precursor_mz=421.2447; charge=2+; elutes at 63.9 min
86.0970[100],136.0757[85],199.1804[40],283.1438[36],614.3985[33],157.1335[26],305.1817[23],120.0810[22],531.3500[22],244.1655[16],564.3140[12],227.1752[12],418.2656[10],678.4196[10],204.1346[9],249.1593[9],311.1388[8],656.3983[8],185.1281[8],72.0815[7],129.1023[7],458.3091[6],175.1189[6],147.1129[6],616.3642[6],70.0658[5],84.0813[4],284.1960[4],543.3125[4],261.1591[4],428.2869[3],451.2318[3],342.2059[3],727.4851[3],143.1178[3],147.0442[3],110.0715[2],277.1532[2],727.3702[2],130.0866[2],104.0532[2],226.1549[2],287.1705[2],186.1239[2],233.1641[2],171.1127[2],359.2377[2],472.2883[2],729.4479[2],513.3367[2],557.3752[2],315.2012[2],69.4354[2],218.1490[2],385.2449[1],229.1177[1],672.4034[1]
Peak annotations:
84.08 → imm K-NH3
86.10 → imm L/I
120.08 → imm F
129.10 → y1-H2O
130.09 → y1-NH3
136.08 → imm Y
147.11 → y1
186.12 → y2-H2O
199.18 → LL-CO internal
204.13 → y2
227.18 → LL internal
233.16 → FL-CO internal
261.16 → FL internal
283.14 → a2
287.17 → y3-H2O
305.18 → y3
311.14 → b2
385.24 → LLTG internal
418.27 → y4
513.34 → y5-H2O
531.35 → y5
678.42 → y6
Rank 1: YFLLTGK
Conf.: high
Competing matches: none found
PTMs: none; Chemical formula: C42H64N8O10; Calculated monoisotopic mass: 840.4745 Da; Precursor mass error: +0.4 ppm; Cleavages seen: 6 of 6; Observed mass: 840.475 Da

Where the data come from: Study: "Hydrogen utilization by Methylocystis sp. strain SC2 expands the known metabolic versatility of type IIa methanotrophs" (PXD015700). This one is from Methylocystis hydrogenophila. The sample: strain: SC2; material: cells. The peptides come from proteins digested with trypsin. Note that the instrument was Q Exactive.